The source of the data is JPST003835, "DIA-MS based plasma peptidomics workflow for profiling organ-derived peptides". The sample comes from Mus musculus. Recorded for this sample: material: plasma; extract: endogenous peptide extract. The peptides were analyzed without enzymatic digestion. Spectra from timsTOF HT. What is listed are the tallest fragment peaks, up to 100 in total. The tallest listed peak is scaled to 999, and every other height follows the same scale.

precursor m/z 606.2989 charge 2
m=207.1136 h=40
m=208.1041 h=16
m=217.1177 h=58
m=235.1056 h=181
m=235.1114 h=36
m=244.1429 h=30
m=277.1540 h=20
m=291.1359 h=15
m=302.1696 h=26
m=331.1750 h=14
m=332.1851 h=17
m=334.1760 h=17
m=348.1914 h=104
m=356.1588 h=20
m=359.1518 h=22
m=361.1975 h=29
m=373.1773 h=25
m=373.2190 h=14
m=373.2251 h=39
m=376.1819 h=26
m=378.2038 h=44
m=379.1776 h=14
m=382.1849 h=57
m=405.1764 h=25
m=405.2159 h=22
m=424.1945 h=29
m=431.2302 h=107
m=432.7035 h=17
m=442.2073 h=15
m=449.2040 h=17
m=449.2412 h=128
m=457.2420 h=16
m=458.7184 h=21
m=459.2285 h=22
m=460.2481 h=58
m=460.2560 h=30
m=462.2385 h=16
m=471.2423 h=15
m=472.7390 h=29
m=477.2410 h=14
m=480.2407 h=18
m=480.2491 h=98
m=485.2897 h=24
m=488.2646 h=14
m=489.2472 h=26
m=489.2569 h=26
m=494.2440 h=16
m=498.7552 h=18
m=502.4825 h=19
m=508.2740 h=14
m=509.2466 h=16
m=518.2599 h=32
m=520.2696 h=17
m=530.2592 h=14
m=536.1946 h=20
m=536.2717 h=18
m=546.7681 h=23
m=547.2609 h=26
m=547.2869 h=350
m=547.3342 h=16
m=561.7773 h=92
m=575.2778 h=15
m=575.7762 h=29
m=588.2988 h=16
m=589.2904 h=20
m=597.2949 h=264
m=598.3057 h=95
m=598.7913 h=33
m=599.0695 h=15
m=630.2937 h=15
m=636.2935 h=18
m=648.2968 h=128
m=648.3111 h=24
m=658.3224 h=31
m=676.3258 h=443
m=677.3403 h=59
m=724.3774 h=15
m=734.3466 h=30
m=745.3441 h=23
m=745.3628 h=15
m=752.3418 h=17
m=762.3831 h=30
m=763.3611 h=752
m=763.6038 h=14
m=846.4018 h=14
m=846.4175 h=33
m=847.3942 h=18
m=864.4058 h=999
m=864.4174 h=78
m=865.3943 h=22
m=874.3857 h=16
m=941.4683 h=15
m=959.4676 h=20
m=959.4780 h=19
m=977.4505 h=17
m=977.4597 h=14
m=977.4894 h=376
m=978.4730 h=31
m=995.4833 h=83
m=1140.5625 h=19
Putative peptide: AYLTSESSRPT
Reliability: secure
Alternatives: -
Mods: none
Precursor mass error: +0.2 ppm
Explained intensity: 74%
Bond coverage: 10 of 10
Precursor neutral mass: 1210.583 Da
Residues whose order the peaks leave open: none
Labelled peaks:
* 217.1177 = y(2)
* 373.2190 = y(3)
* 460.2481 = y(4)
* 547.2869 = y(5)
* 676.3258 = y(6)
* 763.3611 = y(7)
* 382.1849 = y(7)++
* 864.4058 = y(8)
* 432.7035 = y(8)++
* 977.4894 = y(9)
* 489.2472 = y(9)++
* 1140.5625 = y(10)
* 235.1056 = b(2)
* 348.1914 = b(3)
* 449.2412 = b(4)
* 536.2717 = b(5)
* 752.3418 = b(7)
* 995.4833 = b(9)
* 546.7681 = b(10)++
* 530.2592 = y(5)-NH3
* 658.3224 = y(6)-H2O
* 745.3441 = y(7)-H2O
* 373.1773 = y(7)-H2O++
* 846.4018 = y(8)-H2O
* 847.3942 = y(8)-NH3
* 424.1945 = y(8)-NH3++
* 959.4780 = y(9)-H2O
* 480.2407 = y(9)-H2O++
* 561.7773 = y(10)-H2O++
* 431.2302 = b(4)-H2O
* 518.2599 = b(5)-H2O
* 734.3466 = b(7)-H2O
* 977.4597 = b(9)-H2O
* 207.1136 = a(2)
* 508.2740 = a(5)
* 597.2949 = prec-H2O++
* 277.1540 = internal YL
* 302.1696 = internal LTS
* 331.1750 = internal SSR
* 378.2038 = internal YLT